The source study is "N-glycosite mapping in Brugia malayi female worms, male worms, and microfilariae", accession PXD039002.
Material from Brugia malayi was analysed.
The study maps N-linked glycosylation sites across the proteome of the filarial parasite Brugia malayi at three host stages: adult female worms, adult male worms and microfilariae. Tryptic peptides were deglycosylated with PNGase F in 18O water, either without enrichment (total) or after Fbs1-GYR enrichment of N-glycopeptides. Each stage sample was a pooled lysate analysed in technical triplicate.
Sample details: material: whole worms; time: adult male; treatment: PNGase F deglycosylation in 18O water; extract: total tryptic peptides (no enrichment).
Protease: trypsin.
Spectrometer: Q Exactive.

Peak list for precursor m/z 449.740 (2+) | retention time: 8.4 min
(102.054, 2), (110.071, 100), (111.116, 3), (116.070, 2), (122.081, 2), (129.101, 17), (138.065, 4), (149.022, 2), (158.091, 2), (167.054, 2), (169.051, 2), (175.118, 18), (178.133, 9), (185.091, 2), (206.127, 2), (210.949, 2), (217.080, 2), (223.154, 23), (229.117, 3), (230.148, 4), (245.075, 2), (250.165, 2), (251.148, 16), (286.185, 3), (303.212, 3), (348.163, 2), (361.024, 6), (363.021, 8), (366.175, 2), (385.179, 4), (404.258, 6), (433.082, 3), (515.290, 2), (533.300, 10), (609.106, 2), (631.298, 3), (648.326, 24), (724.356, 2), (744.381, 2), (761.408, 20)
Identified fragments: immonium E = 102.054, immonium H = 110.071, y1-NH3 = 158.091, y1 = 175.118, internal DE-CO = 217.080, a2 = 223.154, internal LD = 229.117, internal TK = 230.148, internal DE = 245.075, b2 = 251.148, y2-NH3 = 286.185, y2 = 303.212, b3-H2O = 348.163, b3 = 366.175, y3 = 404.258, y4-H2O = 515.290, y4 = 533.300, y5-NH3 = 631.298, y5 = 648.326, b6 = 724.356, y6-NH3 = 744.381, y6 = 761.408
Proposed peptides:
1) HLDETKR (confident)
Mods: none
Chemical formula: C37H63N13O13
Matched intensity: 78%
Cleavages seen: 6 of 6
Source protein: Major antigen (Bma-lfi-1.2, A0A4E9EQ38)
Taxon: Brugia malayi
Measured neutral mass: 897.465 Da
Order not fixed by the main ion series: none